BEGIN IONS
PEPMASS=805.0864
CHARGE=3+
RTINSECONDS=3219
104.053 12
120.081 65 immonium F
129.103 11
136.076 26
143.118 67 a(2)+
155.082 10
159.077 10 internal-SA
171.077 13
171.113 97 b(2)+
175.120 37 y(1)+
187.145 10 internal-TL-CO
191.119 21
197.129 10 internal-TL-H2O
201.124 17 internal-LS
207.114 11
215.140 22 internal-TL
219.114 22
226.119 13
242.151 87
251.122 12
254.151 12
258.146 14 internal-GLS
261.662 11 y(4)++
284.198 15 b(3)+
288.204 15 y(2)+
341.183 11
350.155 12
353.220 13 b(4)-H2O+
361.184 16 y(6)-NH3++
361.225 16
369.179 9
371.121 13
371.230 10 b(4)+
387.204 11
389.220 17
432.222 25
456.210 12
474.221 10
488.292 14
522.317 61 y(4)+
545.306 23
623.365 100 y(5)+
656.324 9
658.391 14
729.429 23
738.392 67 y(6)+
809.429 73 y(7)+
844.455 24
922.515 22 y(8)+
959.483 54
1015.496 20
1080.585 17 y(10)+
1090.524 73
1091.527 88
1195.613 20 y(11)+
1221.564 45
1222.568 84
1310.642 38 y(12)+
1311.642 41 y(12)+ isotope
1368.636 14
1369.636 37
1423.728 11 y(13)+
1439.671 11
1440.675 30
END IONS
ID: LGLSFNSISAIDN[Deamidated]GTLAN[Deamidated]TPHLR
Certainty: high
Modified residues: deamidation on N13 and deamidation on N18
Chemical formula: C105H169N29O36
Precursor mass error: +3.7 ppm
Matched intensity: 48%
Protein match: Decorin (DCN, A0A8C8WQU8)
Measured neutral mass: 2412.237 Da
Order taken from the database: L1-G2, F5-A10, G14-T15, P20-H21

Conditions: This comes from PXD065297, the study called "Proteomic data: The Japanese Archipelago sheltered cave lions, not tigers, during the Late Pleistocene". Sample details: organism: Panthera tigris; material: bone; setting: modern museum specimen; extract: ammonium bicarbonate extraction, trypsin digestion. The protease used was trypsin. MS/MS on Orbitrap Exploris 480, fragmentation by HCD.